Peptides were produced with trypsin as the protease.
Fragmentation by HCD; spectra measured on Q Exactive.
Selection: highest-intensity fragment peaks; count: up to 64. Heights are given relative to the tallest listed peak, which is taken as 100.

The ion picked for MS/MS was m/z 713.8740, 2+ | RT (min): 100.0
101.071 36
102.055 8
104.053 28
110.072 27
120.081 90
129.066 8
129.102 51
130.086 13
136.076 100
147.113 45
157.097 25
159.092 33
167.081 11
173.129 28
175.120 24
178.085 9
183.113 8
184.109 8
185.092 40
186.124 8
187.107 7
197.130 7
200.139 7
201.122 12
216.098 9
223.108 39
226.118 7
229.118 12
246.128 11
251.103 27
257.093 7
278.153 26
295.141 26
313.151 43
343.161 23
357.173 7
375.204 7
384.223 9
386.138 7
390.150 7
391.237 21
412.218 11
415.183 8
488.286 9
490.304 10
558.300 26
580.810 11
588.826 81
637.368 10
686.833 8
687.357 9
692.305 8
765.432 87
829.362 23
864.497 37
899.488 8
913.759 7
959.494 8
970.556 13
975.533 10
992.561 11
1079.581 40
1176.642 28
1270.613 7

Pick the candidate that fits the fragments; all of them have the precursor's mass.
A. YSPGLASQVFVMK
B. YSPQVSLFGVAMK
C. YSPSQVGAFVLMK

Option C: YSPSQVGAFVLMK. Ion types: b and y; matched: 6 for A, 7 for B and 12 for C.

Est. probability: 99%
Identified fragments: 101.071 immonium Q, 104.053 immonium M, 120.081 immonium F, 129.066 internal-GA, 129.102 y1-H2O, 130.086 y1-NH3, 136.076 immonium Y, 147.113 y1, 157.097 internal-VG, 167.081 internal-SP-H2O, 185.092 internal-SP, 216.098 internal-SQ, 223.108 a2, 251.103 b2, 278.153 y2, 295.141 internal-PSQ-H2O, 313.151 internal-PSQ, 375.204 internal-VGAF, 391.237 y3, 412.218 internal-PSQV, 490.304 y4, 588.826 y11^2+, 637.368 y5, 765.432 y7, 864.497 y8, 975.533 y9-NH3, 992.561 y9, 1079.581 y10, 1176.642 y11